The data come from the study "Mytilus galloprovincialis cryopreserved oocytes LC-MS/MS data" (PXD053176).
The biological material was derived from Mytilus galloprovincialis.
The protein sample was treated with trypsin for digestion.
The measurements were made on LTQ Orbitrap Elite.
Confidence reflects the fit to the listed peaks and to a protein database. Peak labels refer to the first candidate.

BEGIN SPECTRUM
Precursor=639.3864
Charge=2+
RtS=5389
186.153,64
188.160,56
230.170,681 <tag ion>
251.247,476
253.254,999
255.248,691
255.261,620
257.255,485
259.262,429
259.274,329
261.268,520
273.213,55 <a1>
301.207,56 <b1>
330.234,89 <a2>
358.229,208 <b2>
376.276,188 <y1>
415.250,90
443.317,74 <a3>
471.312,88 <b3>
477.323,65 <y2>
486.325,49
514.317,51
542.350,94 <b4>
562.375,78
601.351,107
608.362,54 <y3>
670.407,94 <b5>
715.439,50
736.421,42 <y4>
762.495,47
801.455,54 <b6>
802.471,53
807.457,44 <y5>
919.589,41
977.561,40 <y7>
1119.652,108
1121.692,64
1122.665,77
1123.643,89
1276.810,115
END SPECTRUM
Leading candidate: (+229.16)-AGLAQMTK(+229.16) 99%
Modifications: a TMT 6/10/11-plex tag on the N-terminus and a TMT 6/10/11-plex tag on K8; Monoisotopic mass: 1276.7579 Da; Intensity explained: 25%; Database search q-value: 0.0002; Residues the ladder does not order: none
Probably co-isolated: (+229.16)-QGVSISVK(+229.16), charge 2, m/z 638.41; its peaks: b2 415.25, b3 514.32, y3 562.38, b4 601.35, y5 762.50